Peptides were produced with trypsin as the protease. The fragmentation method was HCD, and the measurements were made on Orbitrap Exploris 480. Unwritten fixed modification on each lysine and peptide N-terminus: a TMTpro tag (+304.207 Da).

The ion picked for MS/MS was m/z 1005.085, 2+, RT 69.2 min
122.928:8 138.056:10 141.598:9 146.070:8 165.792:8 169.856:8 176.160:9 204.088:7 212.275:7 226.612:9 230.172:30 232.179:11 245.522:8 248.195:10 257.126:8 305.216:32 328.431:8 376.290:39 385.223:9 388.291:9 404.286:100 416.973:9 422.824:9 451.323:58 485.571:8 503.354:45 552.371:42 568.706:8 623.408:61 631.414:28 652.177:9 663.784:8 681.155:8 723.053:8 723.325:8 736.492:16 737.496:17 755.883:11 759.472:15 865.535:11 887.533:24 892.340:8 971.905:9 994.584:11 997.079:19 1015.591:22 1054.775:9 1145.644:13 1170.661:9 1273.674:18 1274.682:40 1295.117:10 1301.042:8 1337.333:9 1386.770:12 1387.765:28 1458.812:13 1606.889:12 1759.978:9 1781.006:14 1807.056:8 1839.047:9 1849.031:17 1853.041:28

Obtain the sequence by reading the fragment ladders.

With a charge of 2+, the precursor at m/z 1005.085 amounts to 2008.155 Da as a neutral molecule.

y ladder (C-terminus first), start = water + proton (19.018):
y1 451.323: +432.305 = K(+304.21)
y2 552.371: +101.048 = T
y3 623.408: +71.037 = A
y4 736.492: +113.084 = L/I
y5 865.535: +129.043 = E
y6 994.584: +129.049 = E
Subtracting the last y ion from MH+: 1014.58 = an open gap

The b series goes from the N-terminus, and its starting value is a proton (1.007):
b1 404.286: +403.279 = V with the terminal +304.21
b2 503.354: +99.068 = V
b3 631.414: +128.060 = Q
b4 759.472: +128.058 = Q
b5 887.533: +128.061 = Q
b6 1015.591: +128.058 = Q
b8 1273.674: +258.083 = a gap consistent with E + E
b9 1386.770: +113.096 = L/I
From the last b ion to the whole peptide (MH+, less water): 604.38 = an open gap

The assignment is VVQQQQEEIATK, and calculation gives its mass as 2008.145 Da. Note that the steps do not separate L from I.

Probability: 0.99
Interpreted peaks: int. QQ at 257.126, whole tag at 305.216, a1 at 376.290, b1 at 404.286, y1 at 451.323, b2 at 503.354, y2 at 552.371, y3 at 623.408, b3 at 631.414, y4 at 736.492, b4 at 759.472, y5 at 865.535, b5 at 887.533, y6 at 994.584, b6 at 1015.591, b8 at 1273.674, b9 at 1386.770